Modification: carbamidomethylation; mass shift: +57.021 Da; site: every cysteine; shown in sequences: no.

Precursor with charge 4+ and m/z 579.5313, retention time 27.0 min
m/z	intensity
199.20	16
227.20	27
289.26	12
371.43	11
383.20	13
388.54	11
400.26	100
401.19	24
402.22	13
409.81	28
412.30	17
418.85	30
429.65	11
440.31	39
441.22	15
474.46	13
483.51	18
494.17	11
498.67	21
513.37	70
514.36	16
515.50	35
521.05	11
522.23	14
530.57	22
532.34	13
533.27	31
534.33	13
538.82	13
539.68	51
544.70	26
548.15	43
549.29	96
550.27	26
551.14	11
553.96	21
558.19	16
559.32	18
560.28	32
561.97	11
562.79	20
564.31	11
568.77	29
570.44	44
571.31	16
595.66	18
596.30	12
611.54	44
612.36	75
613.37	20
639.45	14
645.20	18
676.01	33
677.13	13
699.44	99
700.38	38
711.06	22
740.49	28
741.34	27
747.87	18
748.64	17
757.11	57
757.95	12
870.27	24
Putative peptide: RSPVHPESSEDEEHSVIPQR
Confidence: firm
Close rivals: -
Modified residues: none
Calculated mass: 2314.0938 Da
Mass error: +1.0 ppm
Backbone bonds with an ion: 11 of 19
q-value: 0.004
Source protein: Filaggrin family member 2 (Flg2, A0AAA9WWH7)
Species: Mus musculus
Precursor neutral mass: 2314.096 Da
Assigned peaks: 400.26 -> y3+ | 699.44 -> y6+ | 612.36 -> y5+ | 513.37 -> y4+ | 757.11 -> y13++ | 539.68 -> b14+++ | 611.54 -> b11++ | 548.15 -> y14+++ or y9++ | 440.31 -> b4+ | 700.38 -> y6+ isotope | 676.01 -> b12++ | 560.28 -> b5-NH3+ | 740.49 -> b13++ | 401.19 -> y3+ isotope | 553.96 -> b10++ | 613.37 -> y5+ isotope | 559.32 -> b5-H2O+ | 412.30 -> a4+ | 514.36 -> y4+ isotope | 441.22 -> b4+ isotope | 383.20 -> y3-NH3+ | 289.26 -> b5++

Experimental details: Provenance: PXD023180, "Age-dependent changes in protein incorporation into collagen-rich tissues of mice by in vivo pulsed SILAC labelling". Biological source: Mus musculus. Recorded for this sample: treatment: pulsed SILAC heavy lysine diet. Enzyme: trypsin. Ion dissociation was performed by CID. Low-resolution MS/MS; allow 0.5 m/z on fragment masses.